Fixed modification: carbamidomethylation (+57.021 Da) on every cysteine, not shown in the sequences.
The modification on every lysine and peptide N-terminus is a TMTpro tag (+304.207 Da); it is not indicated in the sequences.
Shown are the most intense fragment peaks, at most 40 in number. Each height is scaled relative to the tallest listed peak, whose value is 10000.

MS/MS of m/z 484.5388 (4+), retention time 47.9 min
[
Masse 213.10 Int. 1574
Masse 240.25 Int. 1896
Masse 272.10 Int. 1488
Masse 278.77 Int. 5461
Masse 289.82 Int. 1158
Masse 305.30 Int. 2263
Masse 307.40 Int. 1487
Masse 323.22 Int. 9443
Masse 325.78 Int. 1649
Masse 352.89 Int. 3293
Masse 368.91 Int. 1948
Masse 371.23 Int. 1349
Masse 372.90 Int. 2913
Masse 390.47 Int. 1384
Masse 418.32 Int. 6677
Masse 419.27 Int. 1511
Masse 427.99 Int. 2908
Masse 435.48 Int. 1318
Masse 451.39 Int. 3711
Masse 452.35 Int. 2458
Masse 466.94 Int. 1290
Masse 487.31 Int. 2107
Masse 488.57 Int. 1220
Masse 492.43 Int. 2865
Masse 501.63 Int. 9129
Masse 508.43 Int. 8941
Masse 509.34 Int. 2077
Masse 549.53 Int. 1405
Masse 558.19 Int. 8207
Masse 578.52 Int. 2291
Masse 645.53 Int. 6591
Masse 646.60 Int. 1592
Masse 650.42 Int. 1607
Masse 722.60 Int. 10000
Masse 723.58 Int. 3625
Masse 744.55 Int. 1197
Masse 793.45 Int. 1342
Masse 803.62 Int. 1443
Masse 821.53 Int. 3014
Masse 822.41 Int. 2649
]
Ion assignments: 323.22 = y3 2+, 390.47 = a1, 418.32 = b1, 419.27 = b1 isotope, 451.39 = y1, 487.31 = b7-H2O 2+, 501.63 = y7 2+, 508.43 = y2, 509.34 = y2 isotope, 558.19 = y8 2+, 578.52 = b2, 645.53 = y3, 646.60 = y3 isotope, 722.60 = b4, 723.58 = b4 isotope, 744.55 = y4, 821.53 = b5
Putative peptide: LCSGVLGTVVHGK (99%)
Modifications: only the fixed ones | Share of listed intensity explained: 63% | Source protein: Mitochondrial carrier homolog 2 (Mtch2, Q791V5) | Protein's organism: Mus musculus | Neutral mass: 1934.126 Da | Stretches of unproven order: S3-G4, G7-V9

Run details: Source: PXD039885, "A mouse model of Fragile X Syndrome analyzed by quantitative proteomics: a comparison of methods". Source organism: Mus musculus. The sample: material: cerebellum; tmt mix: wild type and Fmr1 knockout. The enzyme used for digestion was trypsin. Fragmentation was carried out by HCD, with Orbitrap Eclipse as the instrument. The fragment scans are low resolution (about ±0.5 m/z).